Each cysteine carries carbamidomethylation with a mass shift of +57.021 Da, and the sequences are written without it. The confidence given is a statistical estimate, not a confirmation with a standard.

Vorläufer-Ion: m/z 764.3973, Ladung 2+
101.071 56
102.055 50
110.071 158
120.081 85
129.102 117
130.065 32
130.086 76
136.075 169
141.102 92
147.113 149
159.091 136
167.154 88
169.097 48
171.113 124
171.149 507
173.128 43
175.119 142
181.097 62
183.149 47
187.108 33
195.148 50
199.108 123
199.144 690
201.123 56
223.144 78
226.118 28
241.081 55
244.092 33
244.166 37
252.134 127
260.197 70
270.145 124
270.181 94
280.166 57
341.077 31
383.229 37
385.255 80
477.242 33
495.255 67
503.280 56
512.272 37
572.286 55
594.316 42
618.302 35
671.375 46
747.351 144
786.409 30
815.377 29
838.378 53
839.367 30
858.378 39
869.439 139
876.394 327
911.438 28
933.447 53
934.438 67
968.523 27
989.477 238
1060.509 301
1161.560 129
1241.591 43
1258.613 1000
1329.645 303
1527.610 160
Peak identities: 1258.613 [y11], 199.144 [b2], 171.149 [a2], 876.394 [y7], 1329.645 [y12], 1060.509 [y9], 989.477 [y8], 147.113 [y1], 747.351 [y6], 1161.560 [y10], 252.134 [internal APT-H2O], 171.113 [internal VA], 270.145 [internal APT], 199.108 [internal PT], 129.102 [y1-H2O], 270.181 [b3], 141.102 [internal AP-CO], 130.086 [y1-NH3], 260.197 [y2], 181.097 [internal PT-H2O], 503.280 [y4], 102.055 [immonium E], 169.097 [internal AP], 1241.591 [y11-NH3], 858.378 [y7-H2O], 512.272 [internal PTALE], 383.229 [internal PTAL], 618.302 [y5], 244.092 [internal NE]
Proposed peptides:
  VVAPTALEEDNEIK	near certain, 99%
Modified residues: none
Precursor error: -1.8 ppm
Intensity explained: 69%
Species: Danio rerio
Measured neutral mass: 1526.780 Da
Order not shown by the fragments: N11-E12

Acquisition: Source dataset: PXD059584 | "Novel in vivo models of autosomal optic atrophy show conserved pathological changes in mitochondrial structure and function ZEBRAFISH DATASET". Species of origin: Danio rerio. The sample: material: larval heads. The proteins were cleaved with trypsin. Instrument used: Q Exactive. Note that fragments of known charge are reported as if singly charged.